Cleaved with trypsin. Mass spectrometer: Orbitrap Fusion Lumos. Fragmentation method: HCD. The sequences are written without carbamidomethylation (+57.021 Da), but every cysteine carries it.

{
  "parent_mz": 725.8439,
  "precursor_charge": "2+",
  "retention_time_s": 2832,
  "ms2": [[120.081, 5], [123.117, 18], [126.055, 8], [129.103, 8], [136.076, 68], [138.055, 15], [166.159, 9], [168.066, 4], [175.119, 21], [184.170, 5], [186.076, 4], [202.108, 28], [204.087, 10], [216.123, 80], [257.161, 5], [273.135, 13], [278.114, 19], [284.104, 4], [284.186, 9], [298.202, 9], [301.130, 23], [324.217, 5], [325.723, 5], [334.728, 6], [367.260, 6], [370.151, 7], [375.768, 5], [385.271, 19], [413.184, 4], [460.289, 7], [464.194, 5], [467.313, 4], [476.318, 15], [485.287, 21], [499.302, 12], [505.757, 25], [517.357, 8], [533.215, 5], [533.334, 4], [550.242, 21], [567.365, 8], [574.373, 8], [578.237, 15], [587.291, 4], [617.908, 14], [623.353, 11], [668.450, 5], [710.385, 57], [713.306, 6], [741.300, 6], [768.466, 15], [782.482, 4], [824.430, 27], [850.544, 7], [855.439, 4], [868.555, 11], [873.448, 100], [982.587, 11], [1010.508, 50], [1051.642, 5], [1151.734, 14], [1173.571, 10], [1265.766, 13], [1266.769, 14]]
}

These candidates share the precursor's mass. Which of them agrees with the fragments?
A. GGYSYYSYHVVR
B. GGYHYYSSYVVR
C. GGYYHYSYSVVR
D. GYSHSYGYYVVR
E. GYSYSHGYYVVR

Option: C; peptide: GGYYHYSYSVVR.

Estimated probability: 99%
Ions assigned:
ion	m/z
imm. Y	136.08
y1	175.12
y2-NH3	257.16
int YH-CO	273.14
b3	278.11
int YH	301.13
y4	460.29
int YYH	464.19
y8²⁺	505.76
a5	550.24
b5	578.24
y9²⁺	587.29
y5	623.35
y6	710.39
a6	713.31
b6	741.30
y7-H2O	855.44
y7	873.45
y8	1010.51
y9	1173.57